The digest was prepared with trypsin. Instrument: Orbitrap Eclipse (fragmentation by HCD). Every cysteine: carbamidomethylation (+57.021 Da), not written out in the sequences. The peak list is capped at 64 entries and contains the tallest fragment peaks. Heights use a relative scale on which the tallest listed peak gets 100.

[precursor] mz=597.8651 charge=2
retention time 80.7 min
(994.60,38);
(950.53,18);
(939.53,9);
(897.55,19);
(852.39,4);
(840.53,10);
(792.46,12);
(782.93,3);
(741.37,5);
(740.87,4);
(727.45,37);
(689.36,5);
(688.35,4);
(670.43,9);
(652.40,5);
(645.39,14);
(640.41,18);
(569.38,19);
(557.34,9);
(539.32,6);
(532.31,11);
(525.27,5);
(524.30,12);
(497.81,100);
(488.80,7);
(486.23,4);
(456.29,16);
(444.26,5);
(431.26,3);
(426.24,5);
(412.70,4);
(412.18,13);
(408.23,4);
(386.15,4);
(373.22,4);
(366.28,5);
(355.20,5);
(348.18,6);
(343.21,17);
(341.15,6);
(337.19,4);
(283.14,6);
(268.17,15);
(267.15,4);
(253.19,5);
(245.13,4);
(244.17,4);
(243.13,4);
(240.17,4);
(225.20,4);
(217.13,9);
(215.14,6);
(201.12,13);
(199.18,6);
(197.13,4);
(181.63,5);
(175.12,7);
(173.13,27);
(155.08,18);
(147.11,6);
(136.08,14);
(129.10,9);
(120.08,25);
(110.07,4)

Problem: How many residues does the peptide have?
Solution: Residue count: 12.

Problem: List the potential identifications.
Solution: TVPGLSALLPAR
Confidence: confident, 99%

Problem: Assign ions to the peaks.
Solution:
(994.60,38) y10;
(950.53,18) none;
(939.53,9) none;
(897.55,19) y9;
(852.39,4) none;
(840.53,10) y8;
(792.46,12) none;
(782.93,3) none;
(741.37,5) none;
(740.87,4) none;
(727.45,37) y7;
(689.36,5) none;
(688.35,4) none;
(670.43,9) none;
(652.40,5) none;
(645.39,14) none;
(640.41,18) y6;
(569.38,19) y5;
(557.34,9) none;
(539.32,6) internal PGLSAL;
(532.31,11) none;
(525.27,5) none;
(524.30,12) none;
(497.81,100) y10^2+;
(488.80,7) y10-18^2+;
(486.23,4) none;
(456.29,16) y4;
(444.26,5) none;
(431.26,3) none;
(426.24,5) internal PGLSA;
(412.70,4) none;
(412.18,13) none;
(408.23,4) none;
(386.15,4) none;
(373.22,4) none;
(366.28,5) none;
(355.20,5) b4;
(348.18,6) none;
(343.21,17) y3;
(341.15,6) none;
(337.19,4) b4-18;
(283.14,6) none;
(268.17,15) internal PGL;
(267.15,4) none;
(253.19,5) none;
(245.13,4) none;
(244.17,4) none;
(243.13,4) none;
(240.17,4) none;
(225.20,4) none;
(217.13,9) none;
(215.14,6) none;
(201.12,13) b2;
(199.18,6) none;
(197.13,4) internal VP;
(181.63,5) none;
(175.12,7) y1;
(173.13,27) a2;
(155.08,18) internal PG;
(147.11,6) none;
(136.08,14) none;
(129.10,9) none;
(120.08,25) none;
(110.07,4) none
Looks chimeric with: DHKDNLEFFLTNLGK/3 at m/z 597.64, with 147.11 [y1]; 431.26 [y4]; 532.31 [y5]; 645.39 [y6]; 792.46 [y7]; 852.39 [b7]; 939.53 [y8]